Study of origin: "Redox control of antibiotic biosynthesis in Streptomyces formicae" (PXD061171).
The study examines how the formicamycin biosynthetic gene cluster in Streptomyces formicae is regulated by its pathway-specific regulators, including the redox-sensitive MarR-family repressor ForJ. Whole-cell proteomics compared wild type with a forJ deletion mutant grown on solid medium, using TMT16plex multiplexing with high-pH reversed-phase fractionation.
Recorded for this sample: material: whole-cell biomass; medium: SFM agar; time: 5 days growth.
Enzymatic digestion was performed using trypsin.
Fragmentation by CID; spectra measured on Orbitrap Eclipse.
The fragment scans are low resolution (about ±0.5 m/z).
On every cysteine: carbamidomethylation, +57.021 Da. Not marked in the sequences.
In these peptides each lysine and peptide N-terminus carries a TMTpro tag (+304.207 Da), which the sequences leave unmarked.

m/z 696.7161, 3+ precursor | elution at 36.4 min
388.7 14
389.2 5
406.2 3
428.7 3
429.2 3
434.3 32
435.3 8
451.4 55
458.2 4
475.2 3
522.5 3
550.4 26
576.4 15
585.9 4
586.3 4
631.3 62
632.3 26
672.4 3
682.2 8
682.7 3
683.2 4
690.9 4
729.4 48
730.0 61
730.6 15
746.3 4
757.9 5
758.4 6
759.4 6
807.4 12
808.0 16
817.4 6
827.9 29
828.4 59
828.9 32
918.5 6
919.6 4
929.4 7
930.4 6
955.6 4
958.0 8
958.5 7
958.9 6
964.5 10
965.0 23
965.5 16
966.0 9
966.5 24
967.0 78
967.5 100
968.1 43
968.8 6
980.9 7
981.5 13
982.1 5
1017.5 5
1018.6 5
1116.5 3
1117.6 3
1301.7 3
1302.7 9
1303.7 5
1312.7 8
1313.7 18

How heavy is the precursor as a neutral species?
2087.126 Da, the result of (m/z minus 1.00728) times 3.

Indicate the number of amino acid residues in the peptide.
Its length is 16 residues.

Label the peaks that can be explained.
388.7 [b3^2], 406.2 [a1], 434.3 [b1], 435.3 [b1 M+1], 458.2 [y4-NH3], 475.2 [y4], 585.9 [b7^2], 631.3 [y6], 632.3 [y6 M+1], 690.9 [precursor-H2O^3], 729.4 [b10^2], 746.3 [y7], 757.9 [b11^2], 759.4 [b3-NH3], 807.4 [b12^2], 817.4 [y8], 828.4 [y15^2], 918.5 [y9], 919.6 [y9 M+1], 955.6 [b5-NH3], 1017.5 [y10], 1116.5 [y11], 1312.7 [y13]

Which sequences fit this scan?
{"EWRPVVVTADGVWGGR": "99%"}

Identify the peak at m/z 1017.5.
That peak, m/z 1017.5, is y10: the last 10 residues (VTADGVWGGR), charge 1+.